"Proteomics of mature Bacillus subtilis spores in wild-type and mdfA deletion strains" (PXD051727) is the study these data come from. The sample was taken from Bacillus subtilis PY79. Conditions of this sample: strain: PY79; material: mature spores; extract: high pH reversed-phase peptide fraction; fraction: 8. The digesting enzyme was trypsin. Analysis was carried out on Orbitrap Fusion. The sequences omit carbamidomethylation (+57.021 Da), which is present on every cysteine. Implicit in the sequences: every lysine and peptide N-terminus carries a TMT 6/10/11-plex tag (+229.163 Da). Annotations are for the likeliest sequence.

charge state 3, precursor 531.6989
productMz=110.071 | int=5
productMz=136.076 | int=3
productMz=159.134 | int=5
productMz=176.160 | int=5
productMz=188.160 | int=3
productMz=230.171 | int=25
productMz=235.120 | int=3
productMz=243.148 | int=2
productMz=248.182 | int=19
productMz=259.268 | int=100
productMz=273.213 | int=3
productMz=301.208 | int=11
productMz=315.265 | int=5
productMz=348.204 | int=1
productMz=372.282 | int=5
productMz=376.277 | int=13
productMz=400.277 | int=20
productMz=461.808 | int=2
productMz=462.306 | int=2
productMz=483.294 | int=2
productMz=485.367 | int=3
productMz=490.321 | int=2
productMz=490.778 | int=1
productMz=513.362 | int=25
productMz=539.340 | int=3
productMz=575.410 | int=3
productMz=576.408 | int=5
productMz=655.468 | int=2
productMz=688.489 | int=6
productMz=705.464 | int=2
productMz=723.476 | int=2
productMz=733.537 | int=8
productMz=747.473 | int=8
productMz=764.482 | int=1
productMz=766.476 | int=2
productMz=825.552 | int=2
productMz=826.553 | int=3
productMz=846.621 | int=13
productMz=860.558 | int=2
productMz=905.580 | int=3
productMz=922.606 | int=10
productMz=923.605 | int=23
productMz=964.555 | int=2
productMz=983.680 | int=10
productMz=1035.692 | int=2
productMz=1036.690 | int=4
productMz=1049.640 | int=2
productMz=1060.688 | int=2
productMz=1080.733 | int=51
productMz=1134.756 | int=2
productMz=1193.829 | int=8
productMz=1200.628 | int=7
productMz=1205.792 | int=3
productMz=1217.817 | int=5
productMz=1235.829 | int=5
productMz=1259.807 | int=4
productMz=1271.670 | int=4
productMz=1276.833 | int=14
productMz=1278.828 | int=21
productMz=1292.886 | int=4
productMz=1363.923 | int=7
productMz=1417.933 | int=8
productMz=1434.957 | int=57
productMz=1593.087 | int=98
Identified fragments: {"y1": 376.277, "y2": 733.537, "y3": 846.621, "y4": 983.680, "y5": 1080.733, "y7": 1292.886, "b1": 301.208, "b2": 400.277, "b3": 513.362, "b5": 747.473, "b6": 860.558, "b7": 1217.817, "a1": 273.213, "a2": 372.282, "a3": 485.367, "precursor": 1593.087, "int LPH": 348.204, "int PHLK": 705.464, "imm H": 110.071, "intact tag": 230.171}
Interpretation: AVLPHLKK
Assignment confidence: very high
PTMs: only the fixed ones
Formula: C67[13C]12H136N15[15N]3O15
Monoisotopic mass: 1592.0746 Da
Mass error: +0.2 ppm
Matched intensity: 46%
Bonds covered: 7 of 7
Protein: Uncharacterized oxidoreductase YhxC (yhxC, P40397)
Residues: 161-168
Protein's organism: Bacillus subtilis
Neutral mass: 1592.075 Da
Order not fixed by the main ion series: none